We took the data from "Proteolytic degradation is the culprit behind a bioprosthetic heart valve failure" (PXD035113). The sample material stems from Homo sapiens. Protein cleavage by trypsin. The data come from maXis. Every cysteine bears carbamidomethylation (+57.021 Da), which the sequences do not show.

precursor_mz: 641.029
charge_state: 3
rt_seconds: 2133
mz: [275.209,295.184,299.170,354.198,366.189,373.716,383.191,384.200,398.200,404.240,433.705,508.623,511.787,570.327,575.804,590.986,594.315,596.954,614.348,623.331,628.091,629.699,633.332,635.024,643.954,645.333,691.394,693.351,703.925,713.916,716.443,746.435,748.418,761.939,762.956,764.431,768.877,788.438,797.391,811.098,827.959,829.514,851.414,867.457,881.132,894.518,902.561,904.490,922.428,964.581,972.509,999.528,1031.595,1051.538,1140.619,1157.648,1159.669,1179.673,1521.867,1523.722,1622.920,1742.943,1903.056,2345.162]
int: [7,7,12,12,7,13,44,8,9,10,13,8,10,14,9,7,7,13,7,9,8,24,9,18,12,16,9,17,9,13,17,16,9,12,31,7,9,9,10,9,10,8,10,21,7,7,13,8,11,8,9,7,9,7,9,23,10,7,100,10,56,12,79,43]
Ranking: {"QAVTPPGLQEAINDLVKK": 0.90}
Mods: none | Theoretical neutral mass: 1920.0680 Da | Intensity explained: 34% | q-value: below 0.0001 | From protein: Phosphoacetylglucosamine mutase (PGM3, O95394) | Species: Homo sapiens | Residues whose order the peaks leave open: Q1-V3, G7-L8, Q9-A11, N13-V16
Peak assignments: 275.209 (y2); 299.170 (b3); 383.191 (b4-NH3); 570.327 (y10-H2O 2+); 594.315 (b6); 633.332 (b7-H2O); 635.024 (prec-H2O 3+); 716.443 (y6); 764.431 (b8); 829.514 (y7); 1140.619 (y10-NH3); 1157.648 (y10); 1521.867 (y14); 1622.920 (y15)